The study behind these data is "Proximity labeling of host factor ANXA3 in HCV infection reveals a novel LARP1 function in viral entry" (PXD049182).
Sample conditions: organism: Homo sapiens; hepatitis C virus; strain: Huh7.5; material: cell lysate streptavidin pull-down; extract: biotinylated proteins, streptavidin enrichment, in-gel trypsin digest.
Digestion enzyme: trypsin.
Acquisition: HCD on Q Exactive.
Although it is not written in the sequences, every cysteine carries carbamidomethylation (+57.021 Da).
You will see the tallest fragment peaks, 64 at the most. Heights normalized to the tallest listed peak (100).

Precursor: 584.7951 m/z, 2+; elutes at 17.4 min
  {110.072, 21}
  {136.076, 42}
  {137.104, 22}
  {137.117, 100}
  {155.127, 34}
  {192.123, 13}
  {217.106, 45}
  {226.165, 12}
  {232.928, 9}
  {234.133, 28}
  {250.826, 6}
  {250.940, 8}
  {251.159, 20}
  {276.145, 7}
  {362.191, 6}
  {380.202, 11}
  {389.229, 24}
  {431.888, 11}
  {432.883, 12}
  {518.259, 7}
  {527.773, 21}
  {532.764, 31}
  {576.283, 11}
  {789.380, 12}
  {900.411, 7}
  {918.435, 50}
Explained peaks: y1 at 155.127; y2 at 226.165; y3 at 389.229; y7 at 789.380; y8 at 918.435; y9++ at 527.773; b2 at 251.159; b3 at 380.202; y1-H2O at 137.117; y8-H2O at 900.411; b2-NH3 at 234.133; b3-H2O at 362.191; p-NH3++ at 576.283; Imm-Y at 136.076
First choice: NK(+8)EEAAEYAK(+8), confident, 99%
Molecular formula: C37[13C]12H77N9[15N]4O19
Calculated mass: 1167.5743 Da
Precursor error: +1.2 ppm
Matched intensity: 67%
Backbone bonds with an ion: 6 of 9
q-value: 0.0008
Protein: Small ribosomal subunit protein eS6 (RPS6, P62753)
Residues: 202-211
Neutral mass: 1167.576 Da
Order not fixed by the main ion series: E4-E7